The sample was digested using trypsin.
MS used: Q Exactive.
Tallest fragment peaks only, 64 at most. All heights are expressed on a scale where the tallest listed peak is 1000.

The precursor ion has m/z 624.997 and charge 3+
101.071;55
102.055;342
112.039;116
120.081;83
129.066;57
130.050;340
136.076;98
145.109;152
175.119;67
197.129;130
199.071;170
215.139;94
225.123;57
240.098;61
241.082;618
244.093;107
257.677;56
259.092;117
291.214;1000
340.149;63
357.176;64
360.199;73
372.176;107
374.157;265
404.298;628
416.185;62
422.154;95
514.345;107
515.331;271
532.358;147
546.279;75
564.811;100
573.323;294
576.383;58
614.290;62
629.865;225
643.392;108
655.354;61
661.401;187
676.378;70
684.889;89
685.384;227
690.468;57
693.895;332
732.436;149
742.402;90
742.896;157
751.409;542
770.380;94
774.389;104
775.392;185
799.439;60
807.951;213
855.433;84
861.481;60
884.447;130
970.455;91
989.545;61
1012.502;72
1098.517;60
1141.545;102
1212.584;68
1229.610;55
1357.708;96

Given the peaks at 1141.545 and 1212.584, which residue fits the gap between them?
The gap comes to 71.039. The residue that fits is alanine (A), residue mass 71.037.

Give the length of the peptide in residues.
Number of residues: 14.

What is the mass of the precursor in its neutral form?
Applying (m/z − 1.00728) × 3 yields 1871.969 Da.

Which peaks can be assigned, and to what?
- 291.214: y1 +K(+144.10)
- 404.298: y2 +L
- 532.358: y3 +Q
- 661.401: y4 +E
- 732.436: y5 +A
- 861.481: y6 +E
- 989.545: y7 +Q
- 573.323: y8 2+ +R
- 629.865: y9 2+ +L
- 693.895: y10 2+ +Q
- 751.409: y11 2+ +D
- 807.951: y12 2+ +L
- 130.050: b1 +(+42.01)-S
- 259.092: b2 +E
- 372.176: b3 +L
- 884.447: b7
- 1012.502: b8 +Q
- 1141.545: b9 +E
- 1212.584: b10 +A
- 514.345: y3-H2O
- 515.331: y3-NH3
- 643.392: y4-H2O
- 564.811: y8-NH3 2+
- 684.889: y10-H2O 2+
- 685.384: y10-NH3 2+
- 742.402: y11-H2O 2+
- 742.896: y11-NH3 2+
- 799.439: y12-NH3 2+
- 241.082: b2-H2O
- 102.055: a1
- 244.093: int DQ
- 357.176: int LDQ
- 101.071: Imm-Q
- 145.109: intact tag

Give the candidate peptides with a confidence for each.
(+42.01)-SELDQLRQEAEQLK(+144.10)
Confidence: very strong, 99%